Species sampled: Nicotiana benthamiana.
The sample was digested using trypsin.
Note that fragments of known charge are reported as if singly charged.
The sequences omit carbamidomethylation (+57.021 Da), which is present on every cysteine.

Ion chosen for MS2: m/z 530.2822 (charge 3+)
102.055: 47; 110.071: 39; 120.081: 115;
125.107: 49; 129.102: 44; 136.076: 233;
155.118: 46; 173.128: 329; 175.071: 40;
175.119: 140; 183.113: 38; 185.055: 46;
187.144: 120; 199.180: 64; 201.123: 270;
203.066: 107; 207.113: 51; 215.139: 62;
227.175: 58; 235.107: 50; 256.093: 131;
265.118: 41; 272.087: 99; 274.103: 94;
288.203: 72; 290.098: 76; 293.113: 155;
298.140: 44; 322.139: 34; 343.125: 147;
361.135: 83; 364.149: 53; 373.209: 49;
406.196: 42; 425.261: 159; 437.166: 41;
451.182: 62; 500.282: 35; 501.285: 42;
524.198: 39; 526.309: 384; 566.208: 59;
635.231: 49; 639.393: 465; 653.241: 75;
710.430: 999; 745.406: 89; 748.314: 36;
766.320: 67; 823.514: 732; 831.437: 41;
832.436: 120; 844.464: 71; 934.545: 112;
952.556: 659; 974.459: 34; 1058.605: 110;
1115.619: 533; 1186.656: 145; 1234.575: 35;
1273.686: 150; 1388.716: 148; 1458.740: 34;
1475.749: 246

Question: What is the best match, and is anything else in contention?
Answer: LSDSAYEIALTHIR
Certainty: 99%
Next best: n/a

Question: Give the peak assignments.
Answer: 710.43: y6 | 823.51: y7 | 952.56: y8 | 1115.62: y9 | 639.39: y5 | 526.31: y4 | 173.13: a2 | 201.12: b2 | 1475.75: y13 | 136.08: imm. Y | 425.26: y3 | 293.11: int(YE) | 1273.69: y11 | 1388.72: y12 | 1186.66: y10 | 175.12: y1 | 256.09: int(DSA-H2O) | 187.14: int(LT-CO) | 934.55: y8-H2O | 203.07: int(SD) | 272.09: int(SDS-H2O) | 274.10: int(DSA) | 361.14: int(SDSA) | 290.10: int(SDS) | 288.20: y2 | 766.32: b7 | 215.14: int(LT) | 451.18: int(SAYE) | 364.15: int(AYE) | 207.11: int(AY-CO) | 235.11: int(AY) | 102.06: imm. E | 185.06: int(SD-H2O) | 298.14: b3-H2O | 406.20: int(YEI) | 265.12: int(YE-CO) | 437.17: int(DSAY) | 175.07: int(SD-CO) | 110.07: imm. H | 183.11: b2-H2O | 748.31: b7-H2O | 322.14: int(SAY)

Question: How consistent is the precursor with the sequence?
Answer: The calculated m/z is 530.2825, so the error is -0.6 ppm.